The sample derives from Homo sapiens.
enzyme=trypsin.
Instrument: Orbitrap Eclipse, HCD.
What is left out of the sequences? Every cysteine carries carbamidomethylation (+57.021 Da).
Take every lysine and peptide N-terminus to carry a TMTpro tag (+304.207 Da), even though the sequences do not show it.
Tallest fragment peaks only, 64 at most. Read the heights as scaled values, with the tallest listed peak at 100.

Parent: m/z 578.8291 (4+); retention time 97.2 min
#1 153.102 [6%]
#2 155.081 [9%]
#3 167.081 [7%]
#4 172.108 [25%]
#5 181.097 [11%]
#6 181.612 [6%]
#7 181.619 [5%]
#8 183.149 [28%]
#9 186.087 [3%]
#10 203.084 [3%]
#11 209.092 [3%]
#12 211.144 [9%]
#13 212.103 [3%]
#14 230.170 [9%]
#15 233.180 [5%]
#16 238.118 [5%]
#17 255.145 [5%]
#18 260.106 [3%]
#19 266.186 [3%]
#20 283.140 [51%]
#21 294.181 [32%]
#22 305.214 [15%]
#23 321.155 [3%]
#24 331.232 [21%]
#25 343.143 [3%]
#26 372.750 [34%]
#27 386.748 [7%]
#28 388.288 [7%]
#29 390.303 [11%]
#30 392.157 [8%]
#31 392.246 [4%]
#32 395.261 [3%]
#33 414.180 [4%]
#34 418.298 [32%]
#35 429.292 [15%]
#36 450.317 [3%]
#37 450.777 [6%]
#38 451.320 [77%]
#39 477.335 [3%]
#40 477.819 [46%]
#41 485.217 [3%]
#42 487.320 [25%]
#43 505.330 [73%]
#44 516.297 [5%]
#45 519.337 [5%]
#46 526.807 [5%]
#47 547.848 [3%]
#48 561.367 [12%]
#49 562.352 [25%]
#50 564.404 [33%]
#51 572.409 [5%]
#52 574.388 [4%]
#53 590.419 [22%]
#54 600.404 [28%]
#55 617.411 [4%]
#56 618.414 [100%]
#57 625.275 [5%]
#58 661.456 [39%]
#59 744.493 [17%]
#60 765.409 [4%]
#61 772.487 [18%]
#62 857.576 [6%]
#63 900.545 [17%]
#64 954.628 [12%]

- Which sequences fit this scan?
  {"ISLPGQMAGTPIT[Phospho]PLK": "almost certain"}

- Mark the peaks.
  b3+	618.414
y1+	451.320
b2+	505.330
int PGQ	283.140
y6-H3PO4++	477.819
y3+	661.456
y4-H3PO4++	372.750
y2+	564.404
b1+	418.298
b3-H2O+	600.404
int LP-CO	183.149
b2-H2O+	487.320
a3+	590.419
y3++	331.232
b5+	772.487
y4-H3PO4+	744.493
b6+	900.545
tag ion	305.214
y5-H3PO4++	429.292
y6-H3PO4+	954.628
a1+	390.303
int PG	155.081
int LP	211.144
int PIT[Phospho]	392.157
y5-H3PO4+	857.576
y6++	526.807
int PGQM	414.180
int MA	203.084
int QM	260.106
a2+	477.335
int GQ	186.087
int PGQMA	485.217

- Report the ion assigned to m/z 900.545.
  That's b6+ at m/z 900.545, in other words the first 6 residues (ISLPGQ), charge 1+.

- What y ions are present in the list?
  y1, y2, y3 and y6.